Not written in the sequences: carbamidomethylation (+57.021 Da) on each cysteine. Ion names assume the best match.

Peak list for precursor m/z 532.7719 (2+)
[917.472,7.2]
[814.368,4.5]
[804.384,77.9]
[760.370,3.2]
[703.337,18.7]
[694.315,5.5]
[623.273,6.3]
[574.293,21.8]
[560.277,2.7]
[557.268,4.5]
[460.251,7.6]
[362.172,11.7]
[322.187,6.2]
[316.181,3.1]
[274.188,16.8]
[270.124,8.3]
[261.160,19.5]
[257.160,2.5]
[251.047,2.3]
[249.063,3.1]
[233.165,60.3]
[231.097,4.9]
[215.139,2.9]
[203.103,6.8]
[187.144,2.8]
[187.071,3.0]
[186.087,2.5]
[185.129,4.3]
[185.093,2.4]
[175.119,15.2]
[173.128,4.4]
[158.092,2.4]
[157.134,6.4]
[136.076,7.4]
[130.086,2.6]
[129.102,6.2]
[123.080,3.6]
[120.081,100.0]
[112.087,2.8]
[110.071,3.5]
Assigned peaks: y1 +R 175.119, y2 +V 274.188, y4 +GE 460.251, y5 +N 574.293, y6 +E 703.337, y7 +T 804.384, y8 +L 917.472, b2 +FL 261.160, y1-NH3 158.092, y2-NH3 257.160, y5-NH3 557.268, a2 233.165, int GE 187.071, int LT-CO 187.144, int TE-CO 203.103, int LT 215.139, int TE 231.097, imm R-NH3 112.087, imm F 120.081
Best match: FLTENGEVR - 99%
Mods: none; Molecular formula: C46H73N13O16; Share of listed intensity explained: 79%; Backbone bonds with an ion: 7 of 8; Protein's organism: Synechococcus elongatus; Neutral mass: 1063.529 Da; Residues the ladder does not order: G6-E7

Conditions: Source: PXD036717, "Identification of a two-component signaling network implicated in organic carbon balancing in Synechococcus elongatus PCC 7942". The sample is from Synechococcus elongatus PCC 7942 = FACHB-805. Sample details: strain: PCC 7942; material: cells; genotype: sucrose export strain (CscB-SPS); extract: streptavidin-enriched biotinylated proteins; comparison: ManS-APEX2 bait versus parent strain without fusion. The protein sample was treated with trypsin for digestion. Instrument | Q Exactive. The peak lists were processed by MaxQuant, which moves fragments of known charge to their 1+ m/z.